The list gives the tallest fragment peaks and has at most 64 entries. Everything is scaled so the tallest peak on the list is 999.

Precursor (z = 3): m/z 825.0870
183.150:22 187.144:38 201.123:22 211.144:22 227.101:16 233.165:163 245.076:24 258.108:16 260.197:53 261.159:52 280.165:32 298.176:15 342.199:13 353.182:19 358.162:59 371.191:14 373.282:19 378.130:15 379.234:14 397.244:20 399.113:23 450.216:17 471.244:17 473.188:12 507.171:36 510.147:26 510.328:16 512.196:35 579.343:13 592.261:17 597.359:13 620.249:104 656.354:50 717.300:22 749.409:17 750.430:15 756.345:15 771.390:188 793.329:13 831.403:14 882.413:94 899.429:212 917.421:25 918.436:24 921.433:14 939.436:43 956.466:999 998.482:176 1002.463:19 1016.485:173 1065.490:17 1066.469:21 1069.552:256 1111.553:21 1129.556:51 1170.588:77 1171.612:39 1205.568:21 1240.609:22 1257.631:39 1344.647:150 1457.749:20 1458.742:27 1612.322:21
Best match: IFDDEPLSVLSSTIGQDN[Ammonia-loss]GEILK (confidence 70%)
Observed mass: 2472.239 Da
Marked peaks: y9 956.466 | y10 1069.552 | y8 899.429 | y7 771.390 | b9-H2O 998.482 | b9 1016.485 | a2 233.165 | y13 1344.647 | b5 620.249 | y8-NH3 882.413 | y11 1170.588 | y2 260.197 | b2 261.159 | b10 1129.556 | y6 656.354 | y9-NH3 939.436 | y12 1257.631 | y3^2 187.144 | internal FDDE 507.171 | internal PLS-H2O 280.165 | y14 isotope 1458.742 | b8 917.421 | internal DE 245.076 | internal DN[Ammonia-loss]GE 399.113 | b6 717.300 | internal PL 211.144 | internal LS 201.123 | y12-NH3 1240.609 | internal PL-CO 183.150 | b10-H2O 1111.553 | internal PLSV 397.244 | y14 1457.749 | y3 373.282 | a5 592.261 | internal EP 227.101 | internal PLSVL 510.328 | internal FDD 378.130 | internal PLS 298.176 | internal PLSVLS 597.359

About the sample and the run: Organism of origin: Sordaria macrospora. Experimental condition: strain: R19027 (wild type); genotype: wild type; genome: PRJNA391581; material: mycelium; time: 7 days; medium: BMM liquid medium; method: trypsin digestion, pH 8. Protease for the digest: trypsin.